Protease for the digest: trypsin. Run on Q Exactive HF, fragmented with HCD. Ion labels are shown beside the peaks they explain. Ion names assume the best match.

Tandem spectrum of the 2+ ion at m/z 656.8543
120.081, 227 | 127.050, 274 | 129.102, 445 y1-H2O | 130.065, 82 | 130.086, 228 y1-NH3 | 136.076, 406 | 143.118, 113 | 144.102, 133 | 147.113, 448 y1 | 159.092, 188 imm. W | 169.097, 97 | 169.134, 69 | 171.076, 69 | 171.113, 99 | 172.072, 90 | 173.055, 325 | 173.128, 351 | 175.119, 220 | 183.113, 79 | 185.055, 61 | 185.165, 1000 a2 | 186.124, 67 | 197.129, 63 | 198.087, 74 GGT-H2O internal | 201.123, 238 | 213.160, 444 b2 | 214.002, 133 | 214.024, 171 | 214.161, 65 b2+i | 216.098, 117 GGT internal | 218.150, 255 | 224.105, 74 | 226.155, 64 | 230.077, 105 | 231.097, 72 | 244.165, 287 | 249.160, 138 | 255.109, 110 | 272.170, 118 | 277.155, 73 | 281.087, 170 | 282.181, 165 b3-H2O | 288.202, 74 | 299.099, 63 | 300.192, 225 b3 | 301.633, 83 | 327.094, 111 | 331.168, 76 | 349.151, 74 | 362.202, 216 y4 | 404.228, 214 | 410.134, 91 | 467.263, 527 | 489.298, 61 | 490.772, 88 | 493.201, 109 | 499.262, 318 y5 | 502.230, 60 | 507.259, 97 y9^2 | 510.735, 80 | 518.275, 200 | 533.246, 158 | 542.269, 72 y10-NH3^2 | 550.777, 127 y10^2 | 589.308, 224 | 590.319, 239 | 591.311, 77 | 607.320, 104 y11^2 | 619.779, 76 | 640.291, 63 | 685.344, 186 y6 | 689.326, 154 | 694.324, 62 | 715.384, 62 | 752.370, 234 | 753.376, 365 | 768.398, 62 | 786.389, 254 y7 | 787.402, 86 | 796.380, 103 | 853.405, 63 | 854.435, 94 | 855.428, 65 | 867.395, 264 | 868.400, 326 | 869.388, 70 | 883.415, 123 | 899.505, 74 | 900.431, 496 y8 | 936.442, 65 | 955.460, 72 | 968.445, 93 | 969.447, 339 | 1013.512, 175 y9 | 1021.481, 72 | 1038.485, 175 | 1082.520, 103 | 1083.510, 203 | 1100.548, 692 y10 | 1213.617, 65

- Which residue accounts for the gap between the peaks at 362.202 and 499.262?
  The interval measures 137.060 and matches histidine (H), residue mass 137.059.

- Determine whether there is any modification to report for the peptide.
  Nope.

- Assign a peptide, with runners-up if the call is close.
  VLSLNTWHGGTK (confident)

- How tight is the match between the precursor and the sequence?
  Calc. m/z 656.8540, error +0.4 ppm.

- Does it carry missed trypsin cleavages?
  No missed sites.